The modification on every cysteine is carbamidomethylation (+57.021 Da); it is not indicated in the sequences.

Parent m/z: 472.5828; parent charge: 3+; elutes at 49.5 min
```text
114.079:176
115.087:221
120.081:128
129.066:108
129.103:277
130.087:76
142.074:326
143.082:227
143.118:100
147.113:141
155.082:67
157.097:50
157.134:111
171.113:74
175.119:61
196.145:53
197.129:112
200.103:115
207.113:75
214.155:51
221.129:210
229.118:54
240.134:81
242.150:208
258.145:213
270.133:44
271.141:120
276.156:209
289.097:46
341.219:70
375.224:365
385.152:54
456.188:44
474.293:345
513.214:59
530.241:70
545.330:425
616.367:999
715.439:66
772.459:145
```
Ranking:
- [Carbamyl]-AQLCGAGVAAVVEK | firm
Modifications: carbamylation on the N-terminus
Mass error: +1.9 ppm
Bonds covered: 8 of 13
Species: Homo sapiens
Residues whose order the peaks leave open: A1-A6
Marked peaks: AA-CO internal (115.087), GA internal (129.066), y1-H2O+ (129.103), y1-NH3+ (130.087), AA internal (143.082), VA-CO internal (143.118), y1+ (147.113), GV internal (157.097), VA internal (171.113), QL-CO internal (214.155), VE internal (229.118), QL internal (242.150), y2-H2O+ (258.145), y2+ (276.156), CGA internal (289.097), VAAV internal (341.219), y3+ (375.224), y4+ (474.293), y5+ (545.330), y6+ (616.367), y7+ (715.439), y8+ (772.459)

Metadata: The origin of the sample is Homo sapiens. Spectra were acquired by HCD fragmentation.